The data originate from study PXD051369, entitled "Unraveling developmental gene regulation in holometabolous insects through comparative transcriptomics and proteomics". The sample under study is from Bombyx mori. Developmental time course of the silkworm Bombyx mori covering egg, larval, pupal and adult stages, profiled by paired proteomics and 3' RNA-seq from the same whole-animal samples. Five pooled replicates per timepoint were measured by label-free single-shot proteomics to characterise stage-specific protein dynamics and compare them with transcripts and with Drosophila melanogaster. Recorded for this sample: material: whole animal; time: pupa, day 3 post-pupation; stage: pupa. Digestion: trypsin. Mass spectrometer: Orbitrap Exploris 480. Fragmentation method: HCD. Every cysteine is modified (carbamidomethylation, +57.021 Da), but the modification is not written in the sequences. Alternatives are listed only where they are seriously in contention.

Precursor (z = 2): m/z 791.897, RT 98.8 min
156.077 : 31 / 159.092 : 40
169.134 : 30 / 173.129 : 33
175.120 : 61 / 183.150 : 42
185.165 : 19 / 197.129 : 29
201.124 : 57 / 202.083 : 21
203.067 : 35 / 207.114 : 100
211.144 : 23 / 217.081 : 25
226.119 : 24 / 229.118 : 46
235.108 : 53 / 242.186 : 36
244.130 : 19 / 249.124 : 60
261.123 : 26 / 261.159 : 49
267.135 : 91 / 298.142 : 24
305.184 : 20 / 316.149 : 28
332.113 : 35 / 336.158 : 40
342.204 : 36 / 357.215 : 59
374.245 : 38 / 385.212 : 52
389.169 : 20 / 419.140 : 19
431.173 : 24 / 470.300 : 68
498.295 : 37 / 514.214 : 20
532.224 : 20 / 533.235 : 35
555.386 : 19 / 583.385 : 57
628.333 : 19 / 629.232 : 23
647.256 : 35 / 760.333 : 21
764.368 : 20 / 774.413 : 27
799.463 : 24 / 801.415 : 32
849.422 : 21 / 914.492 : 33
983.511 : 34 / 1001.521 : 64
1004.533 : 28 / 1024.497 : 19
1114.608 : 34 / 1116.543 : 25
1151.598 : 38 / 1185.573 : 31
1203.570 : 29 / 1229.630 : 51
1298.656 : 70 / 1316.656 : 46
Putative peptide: IKDLLSEDSLDSFT
P(correct): 0.99
Next best: none found
PTMs: none
Molecular formula: C69H111N15O27
Backbone bonds with an ion: 10 of 13
Protein match: Serpin domain-containing protein (692573, A0A8R2R4K6)
Location: 164-177
Order not fixed by the main ion series: I1-K2, S6-E7, F13-T14
Peak labels:
267.14,y2+
242.19,b2+
357.22,b3+
470.30,b4+
583.39,b5+
799.46,b7+
914.49,b8+
1001.52,b9+
1114.61,b10+
1229.63,b11+
1316.66,b12+
249.12,y2-H2O+
336.16,y3-H2O+
983.51,b9-H2O+
1298.66,b12-H2O+
555.39,a5+
332.11,int. SED
342.20,int. DLL
419.14,int. SEDS